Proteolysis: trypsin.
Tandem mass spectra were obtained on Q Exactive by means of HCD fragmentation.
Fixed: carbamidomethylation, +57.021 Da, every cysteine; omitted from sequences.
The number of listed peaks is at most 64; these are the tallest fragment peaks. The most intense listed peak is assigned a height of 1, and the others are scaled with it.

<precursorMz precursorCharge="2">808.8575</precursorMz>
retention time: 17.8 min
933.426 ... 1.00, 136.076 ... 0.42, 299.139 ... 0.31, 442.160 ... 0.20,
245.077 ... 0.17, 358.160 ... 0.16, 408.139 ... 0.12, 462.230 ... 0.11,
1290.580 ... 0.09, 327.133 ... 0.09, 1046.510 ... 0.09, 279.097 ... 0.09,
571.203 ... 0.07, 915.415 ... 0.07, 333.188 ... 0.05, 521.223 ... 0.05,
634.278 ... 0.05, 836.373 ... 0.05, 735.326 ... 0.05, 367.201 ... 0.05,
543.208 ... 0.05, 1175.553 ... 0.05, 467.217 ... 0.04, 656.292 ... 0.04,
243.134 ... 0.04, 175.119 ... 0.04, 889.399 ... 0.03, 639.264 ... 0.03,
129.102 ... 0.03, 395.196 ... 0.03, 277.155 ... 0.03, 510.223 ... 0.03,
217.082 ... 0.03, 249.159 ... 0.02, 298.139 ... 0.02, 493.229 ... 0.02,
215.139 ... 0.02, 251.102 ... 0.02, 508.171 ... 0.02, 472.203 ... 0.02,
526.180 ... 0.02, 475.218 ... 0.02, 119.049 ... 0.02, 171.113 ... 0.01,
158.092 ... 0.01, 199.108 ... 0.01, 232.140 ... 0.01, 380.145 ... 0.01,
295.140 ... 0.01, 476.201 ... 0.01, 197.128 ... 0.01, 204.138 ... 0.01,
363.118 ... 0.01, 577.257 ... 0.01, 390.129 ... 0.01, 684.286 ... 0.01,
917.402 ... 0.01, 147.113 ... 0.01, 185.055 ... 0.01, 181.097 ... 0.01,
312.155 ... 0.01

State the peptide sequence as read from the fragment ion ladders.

The precursor appears at m/z 808.8575 with charge 2+; its neutral mass is 1615.700 Da.

y-ion series, C-terminus onward, starting at 19.018 (water plus a proton):
y1 175.119: +156.101 = R
y2 232.140: +57.021 = G
y3 333.188: +101.048 = T
y4 462.230: +129.042 = E
y5 577.257: +115.027 = D
y6 634.278: +57.021 = G
y7 735.326: +101.048 = T
y8 836.373: +101.047 = T
y9 933.426: +97.053 = P
y10 1046.510: +113.084 = L/I
y11 1175.553: +129.043 = E
y12 1290.580: +115.027 = D
Gap between the last y ion and the whole peptide (MH+): 326.13 = a mass that would fit Y + Y

b series, read from the N-terminus, beginning at a proton (1.007):
b2 327.133: +326.126 = a mass that would fit Y + Y
b3 442.160: +115.027 = D
b4 571.203: +129.043 = E
b5 684.286: +113.083 = L/I

Sequence with mass gaps: {326.126}DELPTTGDETGR. L = Leu or Ile.

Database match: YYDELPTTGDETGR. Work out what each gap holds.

- YY: calculated 326.127, observed 326.126
The peptide's calculated mass is 1615.700 Da.

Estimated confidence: 0.99
Labelled peaks: 136.076 immonium Y, 158.092 y1-NH3, 171.113 PT-CO internal, 175.119 y1, 181.097 PT-H2O internal, 199.108 PT internal, 215.139 EL-CO internal, 217.082 DE-CO internal, 232.140 y2, 243.134 EL internal, 245.077 DE internal, 251.102 YD-CO internal, 279.097 YD internal, 299.139 a2, 327.133 b2, 333.188 y3, 358.160 DEL internal, 390.129 YDE-H2O internal, 408.139 YDE internal, 442.160 b3, 462.230 y4, 467.217 y9++, 472.203 PTTGD internal, 521.223 YDEL internal, 543.208 a4, 571.203 b4, 577.257 y5, 634.278 y6, 656.292 a5, 684.286 b5, 735.326 y7, 836.373 y8, 915.415 y9-H2O, 933.426 y9, 1046.510 y10, 1175.553 y11, 1290.580 y12